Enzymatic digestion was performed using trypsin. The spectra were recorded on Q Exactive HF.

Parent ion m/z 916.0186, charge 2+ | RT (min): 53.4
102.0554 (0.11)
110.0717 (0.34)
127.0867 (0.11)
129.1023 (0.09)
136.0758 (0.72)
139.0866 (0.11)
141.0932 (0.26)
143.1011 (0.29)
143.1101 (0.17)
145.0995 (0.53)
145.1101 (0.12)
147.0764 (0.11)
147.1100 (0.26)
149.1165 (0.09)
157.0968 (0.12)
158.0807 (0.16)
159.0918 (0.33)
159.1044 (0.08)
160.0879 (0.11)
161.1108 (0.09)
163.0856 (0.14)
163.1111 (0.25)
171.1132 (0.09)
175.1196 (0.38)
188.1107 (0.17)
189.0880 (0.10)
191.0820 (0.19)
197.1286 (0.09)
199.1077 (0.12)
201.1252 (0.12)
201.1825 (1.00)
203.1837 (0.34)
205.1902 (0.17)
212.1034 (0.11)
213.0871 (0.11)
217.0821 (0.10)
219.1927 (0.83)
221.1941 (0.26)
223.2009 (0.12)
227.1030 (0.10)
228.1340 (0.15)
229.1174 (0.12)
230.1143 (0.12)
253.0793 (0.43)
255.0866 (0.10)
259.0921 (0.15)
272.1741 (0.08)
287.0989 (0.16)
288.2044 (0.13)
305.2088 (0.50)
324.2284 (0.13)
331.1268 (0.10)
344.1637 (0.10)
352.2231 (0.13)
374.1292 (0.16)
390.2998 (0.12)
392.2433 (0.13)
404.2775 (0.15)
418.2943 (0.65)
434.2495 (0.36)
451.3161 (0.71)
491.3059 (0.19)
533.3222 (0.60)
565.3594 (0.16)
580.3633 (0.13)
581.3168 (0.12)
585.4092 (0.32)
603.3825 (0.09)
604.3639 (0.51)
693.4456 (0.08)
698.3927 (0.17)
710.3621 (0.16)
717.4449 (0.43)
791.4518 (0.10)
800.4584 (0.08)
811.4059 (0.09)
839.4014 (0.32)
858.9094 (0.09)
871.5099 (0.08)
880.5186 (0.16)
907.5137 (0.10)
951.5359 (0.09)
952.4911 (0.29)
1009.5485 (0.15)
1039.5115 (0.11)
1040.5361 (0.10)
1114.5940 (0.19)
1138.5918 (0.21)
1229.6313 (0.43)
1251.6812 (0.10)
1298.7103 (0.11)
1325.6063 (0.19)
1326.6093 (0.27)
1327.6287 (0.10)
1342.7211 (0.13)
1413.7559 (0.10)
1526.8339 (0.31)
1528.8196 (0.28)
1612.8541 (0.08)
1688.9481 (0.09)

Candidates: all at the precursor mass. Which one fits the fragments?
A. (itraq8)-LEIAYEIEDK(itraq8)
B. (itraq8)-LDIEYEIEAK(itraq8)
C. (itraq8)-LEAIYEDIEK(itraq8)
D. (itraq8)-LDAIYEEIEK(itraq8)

Answer: D
b and y ions matched to peaks: 3 for A, 5 for B, 7 for C and 15 for D.

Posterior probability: 0.99
Annotated peaks: imm(Y) 136.0758, y1 451.3161, b1 418.2943, b2 533.3222, b3 604.3639, b4 717.4449, b7 1138.5918, y6 1114.5940, b5 880.5186, b6 1009.5485, y2 580.3633, a1 390.2998, y8 1298.7103, imm(E) 102.0554, p-NH3++ 907.5137, b8 1251.6812, y9 1413.7559, y5 951.5359, y3 693.4456